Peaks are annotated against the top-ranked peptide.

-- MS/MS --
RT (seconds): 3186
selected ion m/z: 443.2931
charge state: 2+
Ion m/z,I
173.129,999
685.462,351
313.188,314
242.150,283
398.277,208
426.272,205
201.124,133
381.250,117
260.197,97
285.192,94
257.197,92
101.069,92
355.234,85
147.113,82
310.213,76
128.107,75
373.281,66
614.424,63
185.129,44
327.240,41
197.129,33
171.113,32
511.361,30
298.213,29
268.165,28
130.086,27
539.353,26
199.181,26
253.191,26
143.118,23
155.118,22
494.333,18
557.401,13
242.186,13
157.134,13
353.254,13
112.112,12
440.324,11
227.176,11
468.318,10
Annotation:
* 147.113 = y(1) +K
* 260.197 = y(2) +I
* 373.281 = y(3) +L
* 557.401 = y(5) +LA
* 614.424 = y(6) +G
* 685.462 = y(7) +A
* 201.124 = b(2) +TV
* 130.086 = y(1)-NH3
* 242.186 = y(2)-H2O
* 173.129 = a(2)
* 143.118 = int(VA-CO)
* 157.134 = int(LA-CO)
* 171.113 = int(VA)
* 185.129 = int(LA)
* 199.181 = int(LI-CO)
* 227.176 = int(LI)
* 242.150 = int(AGL)
* 298.213 = int(LAL)
* 313.188 = int(AGLA)
* 355.234 = int(GLAL)
Assignment: TVAGLALIK, 98%
Chemical formula: C41H76N10O11 | Calculated monoisotopic mass: 884.5695 Da | Mass error: +2.4 ppm | Share of listed intensity explained: 69% | Organism: Homo sapiens

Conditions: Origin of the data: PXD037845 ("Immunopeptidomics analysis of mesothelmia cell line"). Taxonomy: Homo sapiens. No protease was added before measurement. Run on Orbitrap Fusion.